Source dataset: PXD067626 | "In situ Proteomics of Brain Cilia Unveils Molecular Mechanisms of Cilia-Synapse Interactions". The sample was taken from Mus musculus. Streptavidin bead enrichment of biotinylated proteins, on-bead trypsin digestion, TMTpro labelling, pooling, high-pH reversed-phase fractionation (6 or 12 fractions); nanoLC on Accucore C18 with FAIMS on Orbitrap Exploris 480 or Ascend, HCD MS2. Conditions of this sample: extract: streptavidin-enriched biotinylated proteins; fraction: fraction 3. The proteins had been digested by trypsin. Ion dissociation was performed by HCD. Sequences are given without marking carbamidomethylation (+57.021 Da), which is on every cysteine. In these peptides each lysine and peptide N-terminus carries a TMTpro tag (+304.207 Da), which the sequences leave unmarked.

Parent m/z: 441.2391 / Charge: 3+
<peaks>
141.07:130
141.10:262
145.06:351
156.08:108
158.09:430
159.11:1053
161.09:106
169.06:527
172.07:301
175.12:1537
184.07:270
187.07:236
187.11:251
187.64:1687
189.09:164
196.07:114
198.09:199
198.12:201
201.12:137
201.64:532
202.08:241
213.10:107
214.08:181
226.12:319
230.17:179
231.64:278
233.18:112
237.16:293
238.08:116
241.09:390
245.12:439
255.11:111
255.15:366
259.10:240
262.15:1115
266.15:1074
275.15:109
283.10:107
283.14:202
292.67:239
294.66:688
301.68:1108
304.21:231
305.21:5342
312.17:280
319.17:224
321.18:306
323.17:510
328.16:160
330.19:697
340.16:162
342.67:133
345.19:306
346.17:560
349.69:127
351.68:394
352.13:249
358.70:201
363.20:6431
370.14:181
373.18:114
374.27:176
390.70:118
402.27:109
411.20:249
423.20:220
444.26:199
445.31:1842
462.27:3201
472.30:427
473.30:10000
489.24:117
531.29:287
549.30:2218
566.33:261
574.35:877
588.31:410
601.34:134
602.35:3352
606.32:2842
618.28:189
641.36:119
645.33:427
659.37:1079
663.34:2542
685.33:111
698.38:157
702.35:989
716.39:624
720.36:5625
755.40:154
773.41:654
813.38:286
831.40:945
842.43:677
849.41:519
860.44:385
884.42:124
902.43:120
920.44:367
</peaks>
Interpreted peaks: 145.06 [internal GS] | 158.09 [y1-NH3] | 159.11 [internal SV-CO] | 161.09 [internal TS-CO] | 169.06 [internal EG-H2O] | 172.07 [internal GGG] | 175.12 [y1] | 184.07 [internal GGS-H2O] | 187.07 [internal EG] | 187.11 [internal SV] | 189.09 [internal TS] | 201.12 [internal VT] | 202.08 [internal GGS] | 231.64 [y4^2] | 245.12 [y2-NH3] | 259.10 [internal GGGS] | 262.15 [y2] | 266.15 [y5-H2O^2] | 275.15 [y5^2] | 294.66 [y6-H2O^2] | 305.21 [intact tag] | 323.17 [y7-H2O^2] | 345.19 [y3-H2O] | 346.17 [y3-NH3] | 351.68 [y8-H2O^2] | 363.20 [y3] | 374.27 [a1] | 402.27 [b1] | 444.26 [y4-H2O] | 445.31 [a2] | 462.27 [y4] | 473.30 [b2] | 531.29 [y5-H2O] | 549.30 [y5] | 574.35 [a3] | 588.31 [y6-H2O] | 602.35 [b3] | 606.32 [y6] | 641.36 [b4-H2O] | 645.33 [y7-H2O] | 659.37 [b4] | 663.34 [y7] | 698.38 [b5-H2O] | 702.35 [y8-H2O] | 716.39 [b5] | 720.36 [y8] | 755.40 [b6-H2O] | 773.41 [b6] | 831.40 [y9-H2O] | 842.43 [b7-H2O] | 849.41 [y9] | 860.44 [b7] | 902.43 [y10-H2O] | 920.44 [y10]
Call: PAEGGGSVTSR
Conf.: 0.99
Modified residues: only the fixed ones; Matched intensity: 84%; Cleavages seen: 10 of 10; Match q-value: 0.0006; Source protein: Glutamate decarboxylase 2 (Gad2, P48320); Taxon: Mus musculus; Precursor neutral mass: 1320.695 Da